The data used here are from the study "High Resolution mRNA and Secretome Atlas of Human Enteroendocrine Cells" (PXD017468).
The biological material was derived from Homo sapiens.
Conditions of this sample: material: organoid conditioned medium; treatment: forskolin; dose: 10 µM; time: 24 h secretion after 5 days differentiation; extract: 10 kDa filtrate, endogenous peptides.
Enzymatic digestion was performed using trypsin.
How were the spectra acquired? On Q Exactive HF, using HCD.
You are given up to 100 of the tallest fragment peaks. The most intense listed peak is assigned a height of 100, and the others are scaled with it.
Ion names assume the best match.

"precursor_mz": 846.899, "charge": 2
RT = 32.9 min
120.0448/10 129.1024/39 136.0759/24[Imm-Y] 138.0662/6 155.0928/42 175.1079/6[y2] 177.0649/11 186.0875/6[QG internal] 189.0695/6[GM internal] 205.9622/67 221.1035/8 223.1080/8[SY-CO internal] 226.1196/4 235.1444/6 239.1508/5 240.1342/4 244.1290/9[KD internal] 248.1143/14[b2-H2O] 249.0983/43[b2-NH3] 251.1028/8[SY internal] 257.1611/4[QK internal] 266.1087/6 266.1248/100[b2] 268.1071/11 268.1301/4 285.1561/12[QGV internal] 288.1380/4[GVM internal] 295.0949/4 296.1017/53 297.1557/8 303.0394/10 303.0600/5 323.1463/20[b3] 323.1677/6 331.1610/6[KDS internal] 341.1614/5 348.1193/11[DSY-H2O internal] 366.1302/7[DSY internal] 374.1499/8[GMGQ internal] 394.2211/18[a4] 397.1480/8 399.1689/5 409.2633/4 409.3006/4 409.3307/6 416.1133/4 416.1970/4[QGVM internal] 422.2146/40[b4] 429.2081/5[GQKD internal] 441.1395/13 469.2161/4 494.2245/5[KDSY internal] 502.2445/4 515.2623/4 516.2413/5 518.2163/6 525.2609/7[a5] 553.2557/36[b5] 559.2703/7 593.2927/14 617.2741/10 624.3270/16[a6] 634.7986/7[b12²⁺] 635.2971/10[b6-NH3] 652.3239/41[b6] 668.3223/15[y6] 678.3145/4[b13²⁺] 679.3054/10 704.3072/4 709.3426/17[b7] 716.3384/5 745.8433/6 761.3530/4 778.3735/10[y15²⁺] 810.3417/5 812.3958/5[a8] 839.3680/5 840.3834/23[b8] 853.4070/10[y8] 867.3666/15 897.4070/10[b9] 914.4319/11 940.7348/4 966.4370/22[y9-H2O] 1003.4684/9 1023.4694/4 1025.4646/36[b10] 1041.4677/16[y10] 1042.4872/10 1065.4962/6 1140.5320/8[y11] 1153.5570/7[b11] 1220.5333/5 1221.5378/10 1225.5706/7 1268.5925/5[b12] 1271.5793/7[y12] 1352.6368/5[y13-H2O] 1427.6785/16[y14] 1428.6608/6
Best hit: HQGVMVGMGQKDSYVG
Chance of being right: 0.99
Mods: none | Elemental formula: C71H113N21O23S2 | Monoisotopic mass: 1691.7760 Da | Share of listed intensity explained: 57% | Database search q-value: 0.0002 | Neutral mass: 1691.783 Da